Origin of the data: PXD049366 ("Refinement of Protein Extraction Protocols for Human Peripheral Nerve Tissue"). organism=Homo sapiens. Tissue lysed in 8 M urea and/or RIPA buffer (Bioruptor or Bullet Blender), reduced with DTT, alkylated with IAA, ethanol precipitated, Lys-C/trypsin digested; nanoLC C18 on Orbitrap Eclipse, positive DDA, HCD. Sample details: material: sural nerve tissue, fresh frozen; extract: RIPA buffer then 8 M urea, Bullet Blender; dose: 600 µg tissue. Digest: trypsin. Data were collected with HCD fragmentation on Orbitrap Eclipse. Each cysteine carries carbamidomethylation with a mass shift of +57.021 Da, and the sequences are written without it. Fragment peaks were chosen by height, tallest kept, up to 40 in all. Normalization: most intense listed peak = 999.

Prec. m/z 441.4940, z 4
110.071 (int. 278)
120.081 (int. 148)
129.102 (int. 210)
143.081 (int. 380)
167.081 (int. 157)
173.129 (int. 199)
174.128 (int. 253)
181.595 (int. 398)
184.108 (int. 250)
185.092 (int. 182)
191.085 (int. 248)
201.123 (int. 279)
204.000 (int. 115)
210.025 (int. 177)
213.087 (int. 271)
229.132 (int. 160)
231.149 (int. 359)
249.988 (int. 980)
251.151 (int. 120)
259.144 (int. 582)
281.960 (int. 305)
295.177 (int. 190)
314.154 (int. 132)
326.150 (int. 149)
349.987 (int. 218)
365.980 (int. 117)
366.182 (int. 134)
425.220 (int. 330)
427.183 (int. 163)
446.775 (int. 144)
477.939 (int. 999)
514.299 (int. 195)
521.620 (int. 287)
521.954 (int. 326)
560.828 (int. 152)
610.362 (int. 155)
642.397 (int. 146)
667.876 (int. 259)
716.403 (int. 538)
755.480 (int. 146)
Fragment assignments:
514.30	y5
642.40	y6 +K
755.48	y7 +L
446.78	y8 2+ +H
560.83	y10 2+ +DL
610.36	y11 2+ +V
667.88	y12 2+ +D
716.40	y13 2+ +P
477.94	y13 3+
521.62	y14 3+ +M
201.12	b2 +IS
129.10	y1-H2O
314.15	b3-H2O
173.13	a2
427.18	internal-PDVD
110.07	Imm-H
521.95	y14 3+ iso1
Putative peptide: ISMPDVDLHLKGPNVK [near certain]
Chemical formula: C78H131N21O23S
Theoretical neutral mass: 1761.9447 Da
Bonds covered: 9 of 15
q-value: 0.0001
Species: Homo sapiens
Precursor neutral mass: 1761.947 Da
Order not fixed by the main ion series: I1-S2, D7-L8, G12-K16